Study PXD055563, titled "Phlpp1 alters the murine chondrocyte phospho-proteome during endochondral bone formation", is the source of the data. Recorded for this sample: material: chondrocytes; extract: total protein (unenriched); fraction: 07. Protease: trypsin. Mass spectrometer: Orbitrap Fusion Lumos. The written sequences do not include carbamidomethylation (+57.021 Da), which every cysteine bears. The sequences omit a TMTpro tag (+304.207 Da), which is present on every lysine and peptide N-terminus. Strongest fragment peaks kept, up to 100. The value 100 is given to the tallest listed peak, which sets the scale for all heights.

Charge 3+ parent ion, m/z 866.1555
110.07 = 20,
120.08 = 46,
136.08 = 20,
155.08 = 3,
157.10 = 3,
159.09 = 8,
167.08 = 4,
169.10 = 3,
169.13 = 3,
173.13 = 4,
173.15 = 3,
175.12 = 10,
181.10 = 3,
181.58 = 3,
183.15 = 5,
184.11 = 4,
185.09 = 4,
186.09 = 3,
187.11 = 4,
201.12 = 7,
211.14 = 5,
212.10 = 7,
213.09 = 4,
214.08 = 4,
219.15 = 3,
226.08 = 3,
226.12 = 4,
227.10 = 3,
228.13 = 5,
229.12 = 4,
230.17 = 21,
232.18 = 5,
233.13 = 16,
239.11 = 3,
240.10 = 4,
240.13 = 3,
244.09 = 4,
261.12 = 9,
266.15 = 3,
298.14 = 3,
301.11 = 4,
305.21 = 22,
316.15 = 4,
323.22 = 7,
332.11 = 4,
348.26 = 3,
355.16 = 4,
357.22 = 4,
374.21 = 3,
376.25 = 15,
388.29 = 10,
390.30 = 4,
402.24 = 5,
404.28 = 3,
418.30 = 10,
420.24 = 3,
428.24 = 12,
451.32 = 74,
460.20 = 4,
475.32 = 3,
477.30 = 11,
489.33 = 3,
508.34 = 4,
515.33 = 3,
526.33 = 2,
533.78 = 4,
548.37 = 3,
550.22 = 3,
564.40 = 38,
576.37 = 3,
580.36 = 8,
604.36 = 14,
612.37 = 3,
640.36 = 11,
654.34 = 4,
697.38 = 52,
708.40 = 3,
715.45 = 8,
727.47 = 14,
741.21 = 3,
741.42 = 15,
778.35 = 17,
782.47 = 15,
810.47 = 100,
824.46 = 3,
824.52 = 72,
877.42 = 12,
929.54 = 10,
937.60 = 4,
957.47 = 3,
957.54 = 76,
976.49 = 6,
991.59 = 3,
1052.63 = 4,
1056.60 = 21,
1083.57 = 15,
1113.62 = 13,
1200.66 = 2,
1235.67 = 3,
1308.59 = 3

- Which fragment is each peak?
  451.32 = y1 +K, 564.40 = y2 +L, 727.47 = y3 +Y, 824.52 = y4 +P, 937.60 = y5 +L, 1052.63 = y6 +D, 376.25 = b1 +A, 477.30 = b2 +T, 640.36 = b3 +Y, 697.38 = b4 +G, 810.47 = b5 +L, 957.54 = b6 +F, 1056.60 = b7 +V, 1113.62 = b8 +G, 1200.66 = b9 +S, 348.26 = a1, 612.37 = a3, 782.47 = a5, 929.54 = a6, 157.10 = internal-VG, 173.13 = internal-SL-CO, 183.15 = internal-LP-CO, 201.12 = internal-SL, 211.14 = internal-LP, 229.12 = internal-LD, 233.13 = internal-PY-CO, 261.12 = internal-PY, 298.14 = internal-SLD-H2O, 316.15 = internal-SLD, 374.21 = internal-LPY, 120.08 = immonium F, 136.08 = immonium Y, 305.21 = intact tag

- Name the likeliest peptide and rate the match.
  ATYGLFVGSSGSLDLPYLK
Conf.: very high, 99%